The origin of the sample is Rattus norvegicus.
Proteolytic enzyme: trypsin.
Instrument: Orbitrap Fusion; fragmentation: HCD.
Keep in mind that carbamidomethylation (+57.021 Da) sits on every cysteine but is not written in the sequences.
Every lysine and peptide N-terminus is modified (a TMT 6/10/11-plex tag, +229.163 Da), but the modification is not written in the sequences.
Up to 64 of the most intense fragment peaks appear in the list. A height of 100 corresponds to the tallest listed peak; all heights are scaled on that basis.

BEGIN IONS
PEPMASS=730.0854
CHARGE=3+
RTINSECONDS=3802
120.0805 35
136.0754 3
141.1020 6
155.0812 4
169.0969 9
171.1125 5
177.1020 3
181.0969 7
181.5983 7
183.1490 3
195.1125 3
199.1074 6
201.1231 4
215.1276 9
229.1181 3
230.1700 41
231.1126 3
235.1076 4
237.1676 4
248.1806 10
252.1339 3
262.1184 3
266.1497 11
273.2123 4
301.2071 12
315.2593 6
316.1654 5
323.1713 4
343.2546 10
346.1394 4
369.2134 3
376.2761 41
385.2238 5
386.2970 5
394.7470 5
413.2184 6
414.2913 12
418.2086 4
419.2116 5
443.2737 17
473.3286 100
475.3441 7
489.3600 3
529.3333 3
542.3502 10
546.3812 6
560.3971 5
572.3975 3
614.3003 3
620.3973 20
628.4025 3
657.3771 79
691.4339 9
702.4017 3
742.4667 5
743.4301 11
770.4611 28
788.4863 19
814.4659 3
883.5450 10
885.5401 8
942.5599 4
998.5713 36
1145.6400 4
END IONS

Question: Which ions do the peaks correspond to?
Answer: {"120.0805": "F immonium", "141.1020": "PA-CO internal", "155.0812": "GP internal", "169.0969": "PA internal", "195.1125": "PP internal", "201.1231": "DI-CO internal", "229.1181": "DI internal", "230.1700": "intact tag", "237.1676": "y2++", "252.1339": "GPP internal", "266.1497": "PPA internal", "273.2123": "a1", "301.2071": "b1", "316.1654": "PAF internal", "323.1713": "GPPA internal", "376.2761": "y1", "386.2970": "a2", "394.7470": "y5++", "413.2184": "PPAF internal", "414.2913": "b2", "443.2737": "y6++", "473.3286": "y2", "542.3502": "b3", "620.3973": "y3", "657.3771": "b4", "691.4339": "y4", "742.4667": "a5", "770.4611": "b5", "788.4863": "y5", "883.5450": "b6", "885.5401": "y6", "942.5599": "y7", "998.5713": "b7", "1145.6400": "b8"}

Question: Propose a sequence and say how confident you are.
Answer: ALQDILDFTGPPAFPK, probability 99%